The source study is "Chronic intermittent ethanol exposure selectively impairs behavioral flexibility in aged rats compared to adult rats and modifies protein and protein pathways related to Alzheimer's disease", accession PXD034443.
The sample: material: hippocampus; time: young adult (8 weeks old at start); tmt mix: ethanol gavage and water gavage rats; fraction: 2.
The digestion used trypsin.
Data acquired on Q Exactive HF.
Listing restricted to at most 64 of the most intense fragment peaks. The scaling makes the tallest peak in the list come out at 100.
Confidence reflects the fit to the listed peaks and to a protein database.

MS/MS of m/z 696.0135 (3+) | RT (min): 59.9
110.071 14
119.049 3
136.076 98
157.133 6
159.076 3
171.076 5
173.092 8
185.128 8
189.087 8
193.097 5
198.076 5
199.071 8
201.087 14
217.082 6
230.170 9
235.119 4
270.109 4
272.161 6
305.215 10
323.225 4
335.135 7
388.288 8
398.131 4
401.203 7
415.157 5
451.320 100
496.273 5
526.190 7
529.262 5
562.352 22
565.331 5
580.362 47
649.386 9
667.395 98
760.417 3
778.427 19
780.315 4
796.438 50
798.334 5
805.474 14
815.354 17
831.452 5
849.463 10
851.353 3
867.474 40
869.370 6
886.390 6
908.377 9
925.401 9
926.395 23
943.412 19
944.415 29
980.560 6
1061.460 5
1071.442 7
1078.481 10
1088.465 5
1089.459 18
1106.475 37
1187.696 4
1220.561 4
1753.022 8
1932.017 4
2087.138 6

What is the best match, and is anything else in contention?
{"TGLEQGNDAGYLAESEK[+304.2071]": 0.99}

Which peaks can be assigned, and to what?
451.320 y1, 580.362 y2, 667.395 y3, 796.438 y4, 867.474 y5, 980.560 y6, 159.076 b2, 272.161 b3, 401.203 b4, 529.262 b5, 815.354 b8, 886.390 b9, 943.412 b10, 1106.475 b11, 562.352 y2-18, 649.386 y3-18, 778.427 y4-18, 849.463 y5-18, 798.334 b8-17, 869.370 b9-17, 925.401 b10-18, 1088.465 b11-18, 1089.459 b11-17, 1078.481 a11, 157.133 int. LA-28, 173.092 int. AE-28, 185.128 int. LA, 189.087 int. ES-28, 199.071 int. ES-18, 201.087 int. AE, 217.082 int. ES, 415.157 int. QGND, 136.076 imm Y, 305.215 tag ion

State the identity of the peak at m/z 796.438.
The peak at m/z 796.438 is y4: the last 4 residues (ESEK), charge 1+.

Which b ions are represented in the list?
b2, b3, b4, b5, b8, b9, b10 and b11.